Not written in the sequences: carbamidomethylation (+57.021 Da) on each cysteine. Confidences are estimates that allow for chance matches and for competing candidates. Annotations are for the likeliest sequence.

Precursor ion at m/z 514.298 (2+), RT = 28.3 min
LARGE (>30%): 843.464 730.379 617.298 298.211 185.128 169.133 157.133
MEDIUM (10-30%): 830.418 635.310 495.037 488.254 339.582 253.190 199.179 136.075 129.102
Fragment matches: 488.254 -> y5, 617.298 -> y6, 730.379 -> y7, 843.464 -> y8, 185.128 -> b2, 298.211 -> b3, 157.133 -> a2
Top candidate: IALIEAQGGR, very likely
PTMs: none | Share of listed intensity explained: 63% | Backbone bonds with an ion: 4 of 9 | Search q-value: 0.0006 | Precursor neutral mass: 1026.581 Da

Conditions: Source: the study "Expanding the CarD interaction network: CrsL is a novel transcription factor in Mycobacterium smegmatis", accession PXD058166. The sample was obtained from Mycolicibacterium smegmatis. Experimental condition: material: cells; genotype: wild type (untagged); time: stationary phase (24 h); medium: Middlebrook 7H9 with 0.2% glycerol and 0.05% Tween 80; extract: anti-FLAG immunoprecipitation eluate. Digestion: trypsin. These are HCD spectra acquired on Orbitrap Fusion Lumos.